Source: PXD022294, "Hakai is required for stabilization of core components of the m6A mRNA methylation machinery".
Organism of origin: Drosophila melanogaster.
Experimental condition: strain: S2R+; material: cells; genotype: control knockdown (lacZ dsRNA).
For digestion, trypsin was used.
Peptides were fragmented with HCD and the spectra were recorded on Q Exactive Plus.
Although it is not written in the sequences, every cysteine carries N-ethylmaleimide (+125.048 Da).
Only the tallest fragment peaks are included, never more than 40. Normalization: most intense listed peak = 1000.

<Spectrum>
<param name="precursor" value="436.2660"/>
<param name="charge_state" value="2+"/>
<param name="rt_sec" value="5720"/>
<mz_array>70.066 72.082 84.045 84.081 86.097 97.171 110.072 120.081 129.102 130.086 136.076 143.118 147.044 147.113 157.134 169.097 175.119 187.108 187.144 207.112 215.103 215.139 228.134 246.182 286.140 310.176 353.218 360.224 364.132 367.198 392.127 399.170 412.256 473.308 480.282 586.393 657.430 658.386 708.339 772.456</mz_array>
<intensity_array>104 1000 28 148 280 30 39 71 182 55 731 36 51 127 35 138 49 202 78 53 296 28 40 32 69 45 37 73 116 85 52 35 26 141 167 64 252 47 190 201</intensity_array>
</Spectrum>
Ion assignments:
- 72.08: immonium V
- 84.08: immonium K-NH3
- 86.10: immonium L/I
- 129.10: y1-H2O
- 130.09: y1-NH3
- 147.11: y1
- 187.11: a2
- 215.10: b2
- 228.13: int LN
- 246.18: y2
- 286.14: b3
- 360.22: y3
- 412.26: int ALLN
- 473.31: y4
- 586.39: y5
- 657.43: y6
- 772.46: y7
Suggested sequence: VDALLNVK
Confidence: almost certain
Modifications: none; Calculated monoisotopic mass: 870.5175 Da; Mass error: -0.0 ppm; Backbone bonds with an ion: 7 of 7; Organism: Drosophila melanogaster; Precursor neutral mass: 870.517 Da; Stretches of unproven order: none